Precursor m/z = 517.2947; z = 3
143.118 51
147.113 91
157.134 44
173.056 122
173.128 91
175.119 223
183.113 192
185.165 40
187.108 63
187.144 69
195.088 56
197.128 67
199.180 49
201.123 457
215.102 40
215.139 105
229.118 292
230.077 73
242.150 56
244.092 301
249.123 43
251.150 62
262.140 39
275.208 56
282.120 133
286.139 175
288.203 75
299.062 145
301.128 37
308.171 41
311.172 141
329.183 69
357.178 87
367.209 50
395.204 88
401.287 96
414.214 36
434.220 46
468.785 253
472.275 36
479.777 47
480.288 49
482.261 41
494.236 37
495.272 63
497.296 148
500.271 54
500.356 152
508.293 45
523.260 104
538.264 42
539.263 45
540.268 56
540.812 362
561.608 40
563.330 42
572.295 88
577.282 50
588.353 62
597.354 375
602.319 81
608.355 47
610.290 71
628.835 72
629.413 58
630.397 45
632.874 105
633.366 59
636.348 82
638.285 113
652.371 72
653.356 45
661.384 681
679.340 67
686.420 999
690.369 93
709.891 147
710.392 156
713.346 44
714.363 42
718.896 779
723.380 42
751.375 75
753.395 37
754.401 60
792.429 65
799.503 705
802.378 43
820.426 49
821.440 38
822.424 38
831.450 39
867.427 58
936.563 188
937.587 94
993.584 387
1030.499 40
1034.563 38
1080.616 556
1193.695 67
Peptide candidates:
1. IDGALSGHLGEVLIR: 99%
PTMs: none; Chemical formula: C68H116N20O21; Precursor mass error: -0.1 ppm; Bonds covered: 13 of 14; Precursor neutral mass: 1548.862 Da; Order not fixed by the main ion series: G10-E11
Fragment annotation: 173.06: DG internal; 175.12: y1; 195.09: GH internal; 201.12: a2; 229.12: b2; 242.15: GAL internal; 244.09: DGA internal; 251.15: HL internal; 282.12: SGH internal; 286.14: b3; 288.20: y2; 308.17: GHL internal; 329.18: a4; 357.18: b4; 395.20: LSGH internal; 401.29: y3; 468.79: y8^2+; 497.30: y9^2+; 500.36: y4; 540.81: y10^2+; 588.35: y11-H2O^2+; 597.35: y11^2+; 632.87: y12^2+; 652.37: y13-H2O^2+; 661.38: y13^2+; 686.42: y6; 709.89: y14-H2O^2+; 710.39: y14-H2O^2+ iso1; 718.90: y14^2+; 723.38: a8; 751.38: b8; 799.50: y7; 936.56: y8; 993.58: y9; 1080.62: y10; 1193.70: y11

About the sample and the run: The biological material was derived from Homo sapiens. Recorded for this sample: strain: NB4; material: cells; medium: RPMI-1640; method: label-free nanoLC-MS/MS, Q Exactive, Top10 HCD. Fragmentation mode: HCD.